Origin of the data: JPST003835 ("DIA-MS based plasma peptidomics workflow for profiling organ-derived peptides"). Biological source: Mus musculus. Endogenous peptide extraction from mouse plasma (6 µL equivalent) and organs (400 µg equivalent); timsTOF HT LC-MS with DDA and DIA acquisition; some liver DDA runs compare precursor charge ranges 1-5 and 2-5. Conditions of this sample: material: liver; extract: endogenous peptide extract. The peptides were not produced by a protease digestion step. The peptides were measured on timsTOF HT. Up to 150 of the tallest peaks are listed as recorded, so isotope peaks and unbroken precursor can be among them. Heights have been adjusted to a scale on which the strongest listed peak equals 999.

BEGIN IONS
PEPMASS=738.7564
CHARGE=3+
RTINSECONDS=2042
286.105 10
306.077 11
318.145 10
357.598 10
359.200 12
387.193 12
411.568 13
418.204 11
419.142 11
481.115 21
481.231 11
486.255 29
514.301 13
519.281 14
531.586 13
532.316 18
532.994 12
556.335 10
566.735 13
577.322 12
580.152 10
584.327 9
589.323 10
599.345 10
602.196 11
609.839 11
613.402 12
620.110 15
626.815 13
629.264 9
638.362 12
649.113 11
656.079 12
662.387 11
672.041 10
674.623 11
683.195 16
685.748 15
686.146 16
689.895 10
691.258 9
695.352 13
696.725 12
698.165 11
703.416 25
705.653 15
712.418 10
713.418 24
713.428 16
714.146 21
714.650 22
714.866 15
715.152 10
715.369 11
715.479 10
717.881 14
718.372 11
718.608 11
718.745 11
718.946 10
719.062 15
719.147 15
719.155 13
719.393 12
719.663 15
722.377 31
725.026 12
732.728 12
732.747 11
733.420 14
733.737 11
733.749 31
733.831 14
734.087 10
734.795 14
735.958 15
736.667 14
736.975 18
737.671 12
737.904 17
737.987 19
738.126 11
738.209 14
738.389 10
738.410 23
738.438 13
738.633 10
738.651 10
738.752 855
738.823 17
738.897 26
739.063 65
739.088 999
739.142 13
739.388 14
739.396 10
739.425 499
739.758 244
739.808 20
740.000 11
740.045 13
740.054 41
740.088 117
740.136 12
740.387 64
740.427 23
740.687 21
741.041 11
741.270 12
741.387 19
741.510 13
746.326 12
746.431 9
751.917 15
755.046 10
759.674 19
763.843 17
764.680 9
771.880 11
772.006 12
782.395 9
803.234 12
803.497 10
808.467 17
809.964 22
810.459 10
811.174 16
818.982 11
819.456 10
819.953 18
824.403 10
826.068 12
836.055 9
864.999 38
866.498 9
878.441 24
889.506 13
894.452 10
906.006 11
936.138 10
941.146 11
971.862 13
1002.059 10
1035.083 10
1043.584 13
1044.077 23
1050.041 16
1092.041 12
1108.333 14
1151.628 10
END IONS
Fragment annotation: 738.752 = parent^3 | 864.999 = y16^2 | 486.255 = b4 | 1044.077 = y19^2 M+1 | 532.316 = y10^2 | 808.467 = y15^2 | 751.917 = y14^2 | 1043.584 = y19^2 | 359.200 = a3 | 387.193 = b3 | 732.747 = parent-18^3 | 906.006 = b16^2 | 803.497 = y8 | 712.418 = b6 | 1035.083 = y19-17^2 | 599.345 = b5 | 1151.628 = b10
Proposed peptide: KEEVLLPLDNPYGKITGTVK
Confidence: 0.90
PTMs: none
Elemental formula: C101H168N24O31
Theoretical neutral mass: 2213.2307 Da
Protein match: Uricase (Uox, P25688)
Protein's organism: Mus musculus
Precursor neutral mass: 2213.247 Da
Stretches of unproven order: P7-N10, P11-Y12, G13-T16, G17-K20